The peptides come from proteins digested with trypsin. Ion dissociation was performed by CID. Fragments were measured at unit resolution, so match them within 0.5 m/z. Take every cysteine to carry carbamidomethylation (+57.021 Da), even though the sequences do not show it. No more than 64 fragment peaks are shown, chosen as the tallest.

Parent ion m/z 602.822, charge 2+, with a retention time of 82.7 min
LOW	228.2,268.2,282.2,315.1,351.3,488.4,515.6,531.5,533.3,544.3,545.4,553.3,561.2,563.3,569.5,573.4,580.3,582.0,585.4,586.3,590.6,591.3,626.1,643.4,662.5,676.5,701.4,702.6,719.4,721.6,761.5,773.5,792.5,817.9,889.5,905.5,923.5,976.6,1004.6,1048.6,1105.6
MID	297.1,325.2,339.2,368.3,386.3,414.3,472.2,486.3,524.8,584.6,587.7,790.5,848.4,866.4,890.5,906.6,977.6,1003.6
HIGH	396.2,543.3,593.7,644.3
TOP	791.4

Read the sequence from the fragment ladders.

Precursor m/z = 602.822, charge = 2+, neutral mass = 1203.629 Da.

y ladder from the C-terminus, baseline water + proton = 19.018:
y(n) 282.2: +263.2 = a gap, left open
y(n) 339.2: +57.0 = G
y(n) 486.3: +147.1 = F
y(n) 543.3: +57.0 = G
y(n) 644.3: +101.0 = T
y(n) 791.4: +147.1 = F
y(n) 890.5: +99.1 = V
y(n) 977.6: +87.1 = S
y(n) 1105.6: +128.0 = maybe K/Q, or A + G; order not shown
From the final y ion to the whole peptide (MH+): 99.0 = V

b series, read from the N-terminus, beginning at a proton (1.007):
b(n) 228.2: +227.2 = maybe A + R, or K/Q + V, or L/I + N; order not shown
b(n) 315.1: +86.9 = S
b(n) 414.3: +99.2 = V
b(n) 561.2: +146.9 = F
b(n) 662.5: +101.3 = T
b(n) 719.4: +56.9 = G
b(n) 866.4: +147.0 = F
b(n) 923.5: +57.1 = G
From the final b ion to the full peptide (MH+, water subtracted): 263.1 = a gap, left open

Reading, N- to C-terminus: V<gap 128.0>SVFTGFG<gap 263.2> (unresolved stretches are given as masses).

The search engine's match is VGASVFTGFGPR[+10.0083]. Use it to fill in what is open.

128.0 = GA (calculated 128.059)
263.2 = PR[+10.0083] (calculated 263.162)
Peptide mass: 1203.628 Da (calculated).

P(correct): 99%
Peak annotations: y(2) (282.2) | y(3) (339.2) | y(4) (486.3) | y(5) (543.3) | y(6) (644.3) | y(7) (791.4) | y(8) (890.5) | y(9) (977.6) | y(10)++ (524.8) | y(11) (1105.6) | y(11)++ (553.3) | b(3) (228.2) | b(4) (315.1) | b(5) (414.3) | b(6) (561.2) | b(7) (662.5) | b(8) (719.4) | b(9) (866.4) | b(10) (923.5) | y(7)-H2O (773.5) | b(4)-H2O (297.1) | b(5)-H2O (396.2) | b(8)-H2O (701.4) | b(9)-H2O (848.4) | b(10)-H2O (905.5) | a(5) (386.3) | a(6) (533.3) | precursor-H2O++ (593.7) | y(7) M+1 (792.5)